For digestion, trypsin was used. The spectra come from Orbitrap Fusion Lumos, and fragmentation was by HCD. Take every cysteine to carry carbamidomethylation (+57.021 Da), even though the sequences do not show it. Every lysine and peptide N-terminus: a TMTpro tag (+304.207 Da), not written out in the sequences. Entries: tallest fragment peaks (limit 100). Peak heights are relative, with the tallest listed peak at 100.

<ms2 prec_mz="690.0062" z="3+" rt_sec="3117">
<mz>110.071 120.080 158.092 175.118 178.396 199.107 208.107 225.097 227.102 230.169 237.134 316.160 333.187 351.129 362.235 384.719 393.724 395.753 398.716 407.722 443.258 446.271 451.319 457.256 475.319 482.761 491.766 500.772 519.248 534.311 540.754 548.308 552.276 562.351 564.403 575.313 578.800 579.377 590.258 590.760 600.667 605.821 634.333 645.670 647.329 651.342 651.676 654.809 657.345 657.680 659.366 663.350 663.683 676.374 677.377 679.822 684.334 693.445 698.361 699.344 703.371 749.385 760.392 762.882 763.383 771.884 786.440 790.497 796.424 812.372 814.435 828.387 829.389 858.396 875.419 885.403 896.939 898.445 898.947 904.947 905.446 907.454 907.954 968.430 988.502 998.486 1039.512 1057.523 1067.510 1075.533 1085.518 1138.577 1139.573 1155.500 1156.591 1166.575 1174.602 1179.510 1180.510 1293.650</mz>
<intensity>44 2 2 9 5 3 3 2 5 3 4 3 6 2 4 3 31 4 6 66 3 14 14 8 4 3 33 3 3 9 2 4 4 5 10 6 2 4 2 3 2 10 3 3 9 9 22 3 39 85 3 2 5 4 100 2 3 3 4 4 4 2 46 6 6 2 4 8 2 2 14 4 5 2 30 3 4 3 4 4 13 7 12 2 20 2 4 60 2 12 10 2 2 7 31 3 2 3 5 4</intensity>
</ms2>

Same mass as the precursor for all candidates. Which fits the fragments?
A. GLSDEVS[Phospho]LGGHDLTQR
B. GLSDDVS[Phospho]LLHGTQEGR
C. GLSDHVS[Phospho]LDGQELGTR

C fits best.

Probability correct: 0.99
Identified fragments: 175.118 y1+, 333.187 y3+, 446.271 y4+, 575.313 y5+, 703.371 y6+, 760.392 y7+, 875.419 y8+, 988.502 y9+, 1155.500 y10+, 362.235 b1+, 475.319 b2+, 562.351 b3+, 677.377 b4+, 814.435 b5+, 407.722 b5++, 457.256 b6++, 540.754 b7++, 654.809 b9++, 158.092 y1-NH3+, 316.160 y3-NH3+, 858.396 y8-NH3+, 1057.523 y10-H3PO4+, 1156.591 y11-H3PO4+, 578.800 y11-H3PO4++, 1293.650 y12-H3PO4+, 647.329 y12-H3PO4++, 659.366 b4-H2O+, 796.424 b5-H2O+, 398.716 b5-H2O++, 491.766 b7-H3PO4++, 548.308 b8-H3PO4++, 605.821 b9-H3PO4++, 634.333 b10-H3PO4++, 698.361 b11-H3PO4++, 762.882 b12-H3PO4++, 786.440 a5+, 657.345 precursor-H3PO4+++, 684.334 precursor-NH3+++, 237.134 internal HV, 110.071 imm. H, 657.680 precursor-H3PO4+++ 13C, 763.383 b12-H3PO4++ 13C